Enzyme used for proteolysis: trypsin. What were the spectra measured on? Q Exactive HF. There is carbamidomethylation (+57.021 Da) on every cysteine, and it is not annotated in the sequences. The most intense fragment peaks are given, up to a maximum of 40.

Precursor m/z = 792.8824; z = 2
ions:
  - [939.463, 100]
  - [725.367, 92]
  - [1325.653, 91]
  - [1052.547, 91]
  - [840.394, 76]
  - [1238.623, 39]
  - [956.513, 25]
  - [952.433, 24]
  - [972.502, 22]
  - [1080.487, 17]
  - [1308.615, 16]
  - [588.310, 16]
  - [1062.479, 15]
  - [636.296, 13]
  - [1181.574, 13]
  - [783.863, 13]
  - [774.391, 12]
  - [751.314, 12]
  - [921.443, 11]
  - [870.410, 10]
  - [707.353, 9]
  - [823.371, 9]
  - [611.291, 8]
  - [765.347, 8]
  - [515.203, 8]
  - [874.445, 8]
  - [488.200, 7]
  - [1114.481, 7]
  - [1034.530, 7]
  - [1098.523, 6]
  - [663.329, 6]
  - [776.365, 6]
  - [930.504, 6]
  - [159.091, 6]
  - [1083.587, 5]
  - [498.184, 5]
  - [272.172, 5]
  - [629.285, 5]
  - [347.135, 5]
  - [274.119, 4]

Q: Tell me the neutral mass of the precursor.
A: M = (m/z − 1.00728) × 2 = 1583.750 Da.

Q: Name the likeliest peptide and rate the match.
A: QMSWLVDHTTNPR
Confidence: confident
Other contenders: -

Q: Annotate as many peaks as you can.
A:
- 159.091: imm. W
- 272.172: y2
- 274.119: internal SW
- 347.135: b3
- 515.203: b4-H2O
- 588.310: y5
- 663.329: y11^2
- 707.353: y6-H2O
- 725.367: y6
- 783.863: precursor-H2O^2
- 823.371: y7-NH3
- 840.394: y7
- 921.443: y8-H2O
- 939.463: y8
- 1034.530: y9-H2O
- 1052.547: y9
- 1080.487: b9-H2O
- 1238.623: y10
- 1308.615: y11-NH3
- 1325.653: y11